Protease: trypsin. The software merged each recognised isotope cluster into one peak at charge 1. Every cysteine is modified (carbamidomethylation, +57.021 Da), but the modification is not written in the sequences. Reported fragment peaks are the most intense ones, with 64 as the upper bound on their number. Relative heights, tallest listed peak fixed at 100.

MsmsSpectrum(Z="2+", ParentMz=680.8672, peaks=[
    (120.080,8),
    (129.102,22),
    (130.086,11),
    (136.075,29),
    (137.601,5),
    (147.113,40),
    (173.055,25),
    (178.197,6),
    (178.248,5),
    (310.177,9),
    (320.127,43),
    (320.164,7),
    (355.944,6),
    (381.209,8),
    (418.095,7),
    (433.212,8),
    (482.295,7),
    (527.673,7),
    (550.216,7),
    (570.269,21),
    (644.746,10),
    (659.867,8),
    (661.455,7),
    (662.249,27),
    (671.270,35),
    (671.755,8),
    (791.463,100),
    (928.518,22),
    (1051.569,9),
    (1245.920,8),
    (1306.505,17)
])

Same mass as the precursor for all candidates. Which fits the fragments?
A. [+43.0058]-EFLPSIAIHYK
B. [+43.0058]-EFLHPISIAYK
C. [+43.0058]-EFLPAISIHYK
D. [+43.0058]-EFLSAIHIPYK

[+43.0058]-EFLHPISIAYK, candidate B. b and y ions with a match: 7 for A, 10 for B, 7 for C and 7 for D.

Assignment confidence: 0.90
Fragment ions: imm. F = 120.080 | y1-H2O = 129.102 | y1-NH3 = 130.086 | imm. Y = 136.075 | y1 = 147.113 | b1 = 173.055 | y2 = 310.177 | b2 = 320.127 | y3 = 381.209 | b3 = 433.212 | internal PISIA = 482.295 | b4 = 570.269 | y7 = 791.463 | y8 = 928.518 | b9 = 1051.569